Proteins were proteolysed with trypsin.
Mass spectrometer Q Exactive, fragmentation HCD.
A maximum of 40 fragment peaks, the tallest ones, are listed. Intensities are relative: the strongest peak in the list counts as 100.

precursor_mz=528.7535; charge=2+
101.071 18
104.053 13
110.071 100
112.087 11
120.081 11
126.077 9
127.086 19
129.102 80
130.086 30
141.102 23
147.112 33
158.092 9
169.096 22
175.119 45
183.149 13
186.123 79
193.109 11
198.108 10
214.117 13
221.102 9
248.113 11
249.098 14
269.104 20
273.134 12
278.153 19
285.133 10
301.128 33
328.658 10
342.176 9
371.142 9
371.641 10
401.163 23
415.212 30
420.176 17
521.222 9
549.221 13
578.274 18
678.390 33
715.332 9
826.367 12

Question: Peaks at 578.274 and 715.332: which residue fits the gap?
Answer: Gap 137.058: histidine (H), residue mass 137.059.

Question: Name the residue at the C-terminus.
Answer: Lysine, i.e. K.

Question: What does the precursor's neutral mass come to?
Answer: With 1.00728 as the proton mass, (m/z − 1.00728) × 2 = 1055.492 Da.

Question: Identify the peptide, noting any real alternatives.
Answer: NVQHYHMK
Match confidence: 99%

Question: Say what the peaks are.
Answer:
mz,ion
101.071,imm(Q)
104.053,imm(M)
110.071,imm(H)
129.102,y(1)-H2O
130.086,y(1)-NH3
147.112,y(1)
186.123,a(2)
214.117,b(2)
269.104,HM internal
273.134,HY-CO internal
278.153,y(2)
301.128,HY internal
342.176,b(3)
415.212,y(3)
578.274,y(4)
715.332,y(5)
826.367,y(6)-NH3

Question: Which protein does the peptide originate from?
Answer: Peptidoglycan recognition protein 1 (PGLYRP1, O75594, Homo sapiens), residues 79 to 86.